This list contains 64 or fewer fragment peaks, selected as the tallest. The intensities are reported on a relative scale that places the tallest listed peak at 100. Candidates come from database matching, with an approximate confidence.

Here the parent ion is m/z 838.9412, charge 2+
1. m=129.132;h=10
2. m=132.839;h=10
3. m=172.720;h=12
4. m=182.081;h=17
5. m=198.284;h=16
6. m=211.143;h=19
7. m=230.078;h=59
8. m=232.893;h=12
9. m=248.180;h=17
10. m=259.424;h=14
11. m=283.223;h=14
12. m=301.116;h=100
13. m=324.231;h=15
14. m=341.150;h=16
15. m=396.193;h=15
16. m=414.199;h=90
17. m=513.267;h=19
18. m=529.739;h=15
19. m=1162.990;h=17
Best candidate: DNALVLPILTADSTAY, 90%
PTMs: none
Formula: C75H121N17O26
Precursor error: +0.6 ppm
Matched intensity: 68%
Source protein: Dolichyl-diphosphooligosaccharide--protein glycosyltransferase 48 kDa subunit (LOC113504454, A0A7E5WQV8)
Protein positions: 182-197
Peptide ends: one end was not made by the enzyme
Annotated peaks:
m/z 182.08: y1
m/z 211.14: int(LP)
m/z 230.08: b2
m/z 301.12: b3
m/z 324.23: int(LPI)
m/z 396.19: b4-18
m/z 414.20: b4
m/z 513.27: b5

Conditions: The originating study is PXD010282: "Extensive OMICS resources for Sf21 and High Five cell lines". The study's record names Spodoptera frugiperda and Trichoplusia ni. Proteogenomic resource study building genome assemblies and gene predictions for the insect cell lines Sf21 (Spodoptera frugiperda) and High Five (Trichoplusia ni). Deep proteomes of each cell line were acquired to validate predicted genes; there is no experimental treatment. The sample: strain: High Five; material: cells; extract: tryptic peptides, high pH reversed-phase prefractionated; method: MaxQuant Andromeda peak list, HCD FTMS. Protease for the digest: trypsin. The software merged each recognised isotope cluster into one peak at charge 1.